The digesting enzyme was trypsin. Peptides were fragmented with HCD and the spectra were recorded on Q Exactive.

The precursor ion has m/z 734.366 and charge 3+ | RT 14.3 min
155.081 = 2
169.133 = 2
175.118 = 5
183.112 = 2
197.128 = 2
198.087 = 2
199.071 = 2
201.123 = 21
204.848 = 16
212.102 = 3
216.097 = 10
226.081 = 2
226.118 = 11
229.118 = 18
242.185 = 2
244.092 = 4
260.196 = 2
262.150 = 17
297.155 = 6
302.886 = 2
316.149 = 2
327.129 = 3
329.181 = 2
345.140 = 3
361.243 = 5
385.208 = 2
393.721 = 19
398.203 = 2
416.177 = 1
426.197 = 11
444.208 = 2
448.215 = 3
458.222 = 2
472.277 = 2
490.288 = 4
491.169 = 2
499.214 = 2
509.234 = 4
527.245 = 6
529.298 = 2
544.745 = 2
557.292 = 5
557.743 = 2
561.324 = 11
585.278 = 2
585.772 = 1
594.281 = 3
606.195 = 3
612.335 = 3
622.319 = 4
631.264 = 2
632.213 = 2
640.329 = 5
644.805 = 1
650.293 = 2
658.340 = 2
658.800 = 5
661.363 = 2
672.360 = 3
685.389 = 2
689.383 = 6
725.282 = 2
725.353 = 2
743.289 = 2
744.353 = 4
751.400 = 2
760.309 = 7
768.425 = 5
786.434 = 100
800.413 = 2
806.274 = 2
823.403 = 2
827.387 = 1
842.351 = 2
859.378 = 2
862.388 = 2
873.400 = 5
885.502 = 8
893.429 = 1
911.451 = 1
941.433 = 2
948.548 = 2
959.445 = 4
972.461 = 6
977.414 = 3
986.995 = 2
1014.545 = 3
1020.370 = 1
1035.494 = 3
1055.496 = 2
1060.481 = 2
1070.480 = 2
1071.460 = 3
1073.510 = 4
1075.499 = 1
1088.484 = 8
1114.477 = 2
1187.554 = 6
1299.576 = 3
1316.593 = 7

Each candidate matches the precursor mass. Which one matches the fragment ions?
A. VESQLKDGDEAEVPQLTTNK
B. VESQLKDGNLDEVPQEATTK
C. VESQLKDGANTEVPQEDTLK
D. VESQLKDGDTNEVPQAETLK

VESQLKDGDTNEVPQAETLK, labeled D. Matches among the b and y ions: 8 for A, 7 for B, 9 for C and 22 for D.

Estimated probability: 99%
Peak identities:
int VP-CO	169.133
int VP	197.128
int SQ-H2O	198.087
a2	201.123
int SQ	216.097
int NE-H2O	226.081
int PQ	226.118
b2	229.118
y2-H2O	242.185
int NE	244.092
y2	260.196
int PQA	297.155
b3	316.149
int ESQ-H2O	327.129
int SQL	329.181
int ESQ	345.140
y3	361.243
y7-NH3^2	385.208
y7^2	393.721
int KDGD	416.177
b4-H2O	426.197
b4	444.208
int ESQL	458.222
y4-H2O	472.277
y4	490.288
int PQAET	527.245
a5	529.298
b5	557.292
y5	561.324
b11-H2O^2	585.278
b11^2	594.281
int PQAETL	640.329
b12-NH3^2	650.293
b12^2	658.800
y6-NH3	672.360
b6	685.389
y6	689.383
y7-H2O	768.425
y7	786.434
b7	800.413
y8	885.502
b9	972.461
y18^2	986.995
y9	1014.545
b10-H2O	1055.496
b10	1073.510
b11	1187.554
b12-NH3	1299.576
b12	1316.593